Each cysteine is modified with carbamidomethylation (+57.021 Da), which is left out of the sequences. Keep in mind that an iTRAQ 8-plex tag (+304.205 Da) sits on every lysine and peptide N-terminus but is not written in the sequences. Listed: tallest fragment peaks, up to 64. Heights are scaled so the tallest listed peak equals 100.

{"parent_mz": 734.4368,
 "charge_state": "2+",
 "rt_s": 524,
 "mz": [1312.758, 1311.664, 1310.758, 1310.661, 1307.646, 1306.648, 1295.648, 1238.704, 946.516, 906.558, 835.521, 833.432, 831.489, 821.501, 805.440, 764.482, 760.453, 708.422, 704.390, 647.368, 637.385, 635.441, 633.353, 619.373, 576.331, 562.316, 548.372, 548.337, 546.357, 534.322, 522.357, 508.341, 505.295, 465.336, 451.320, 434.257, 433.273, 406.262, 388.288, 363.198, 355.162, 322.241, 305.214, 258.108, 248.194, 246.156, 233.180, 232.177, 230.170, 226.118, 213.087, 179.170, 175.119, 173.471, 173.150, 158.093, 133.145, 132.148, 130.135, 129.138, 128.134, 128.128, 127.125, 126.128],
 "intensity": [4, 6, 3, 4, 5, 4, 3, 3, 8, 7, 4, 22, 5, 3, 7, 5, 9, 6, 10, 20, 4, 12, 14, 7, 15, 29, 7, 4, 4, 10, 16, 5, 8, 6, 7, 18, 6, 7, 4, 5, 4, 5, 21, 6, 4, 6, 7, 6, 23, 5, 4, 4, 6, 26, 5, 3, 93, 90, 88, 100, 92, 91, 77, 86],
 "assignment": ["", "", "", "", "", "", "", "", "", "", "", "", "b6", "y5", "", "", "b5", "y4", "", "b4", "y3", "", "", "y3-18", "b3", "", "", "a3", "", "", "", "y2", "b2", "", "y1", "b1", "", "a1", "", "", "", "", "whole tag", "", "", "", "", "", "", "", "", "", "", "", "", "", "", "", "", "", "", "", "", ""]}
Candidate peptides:
* EAAAIAEGK, 0.90
Mods: only the fixed ones | Molecular formula: C50[13C]14H110N16[15N]2O20 | Mass error: +2.5 ppm | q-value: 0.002 | Protein match: Large ribosomal subunit protein eL8B (RPL8B, P29453) | Stretches of unproven order: none

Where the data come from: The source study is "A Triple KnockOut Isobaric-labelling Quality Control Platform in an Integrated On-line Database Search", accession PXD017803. The sample was taken from Saccharomyces cerevisiae. Digestion of the proteins employed trypsin. The fragmentation method was HCD.